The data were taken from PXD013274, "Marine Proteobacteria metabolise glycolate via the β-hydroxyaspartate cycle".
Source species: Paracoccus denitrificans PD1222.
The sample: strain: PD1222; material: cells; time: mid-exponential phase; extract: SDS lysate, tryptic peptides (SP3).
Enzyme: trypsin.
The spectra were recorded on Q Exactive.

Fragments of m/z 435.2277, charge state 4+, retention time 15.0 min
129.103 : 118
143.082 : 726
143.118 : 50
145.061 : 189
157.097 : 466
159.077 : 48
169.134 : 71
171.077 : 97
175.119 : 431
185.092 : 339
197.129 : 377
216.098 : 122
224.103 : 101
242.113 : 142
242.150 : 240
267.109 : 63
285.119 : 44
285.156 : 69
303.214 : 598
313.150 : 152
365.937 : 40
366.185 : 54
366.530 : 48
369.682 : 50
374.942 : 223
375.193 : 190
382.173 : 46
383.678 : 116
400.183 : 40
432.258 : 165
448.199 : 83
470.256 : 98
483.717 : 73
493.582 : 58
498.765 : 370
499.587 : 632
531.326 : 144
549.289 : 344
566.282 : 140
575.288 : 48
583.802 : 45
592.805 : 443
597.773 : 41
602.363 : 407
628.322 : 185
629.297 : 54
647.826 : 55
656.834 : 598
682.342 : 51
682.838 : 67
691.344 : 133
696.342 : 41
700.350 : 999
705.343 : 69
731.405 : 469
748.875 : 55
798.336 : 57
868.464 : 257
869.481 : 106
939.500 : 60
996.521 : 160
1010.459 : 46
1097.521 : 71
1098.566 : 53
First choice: AAVPSGASTGAHEAVEKR, high, 99%
Calculated monoisotopic mass: 1736.8806 Da; Error: +0.7 ppm; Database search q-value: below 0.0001; Organism: Paracoccus denitrificans; Order taken from the database: none
Identified fragments:
175.119: y1
303.214: y2
432.258: y3
531.326: y4
602.363: y5
731.405: y6
868.464: y7
939.500: y8
470.256: y8++
996.521: y9
498.765: y9++
549.289: y10++
366.530: y10+++
592.805: y11++
628.322: y12++
656.834: y13++
700.350: y14++
748.875: y15++
499.587: y15+++
374.942: y15++++
143.082: b2
242.150: b3
583.802: y11-H2O++
647.826: y13-H2O++
691.344: y14-H2O++
145.061: int. SG
157.097: int. PS-CO
159.077: int. AS
169.134: int. VP-CO
185.092: int. PS
197.129: int. VP
216.098: int. SGA
224.103: int. PSG-H2O
242.113: int. PSG
267.109: int. HE
313.150: int. PSGA
400.183: int. PSGAS
375.193: y15++++ iso1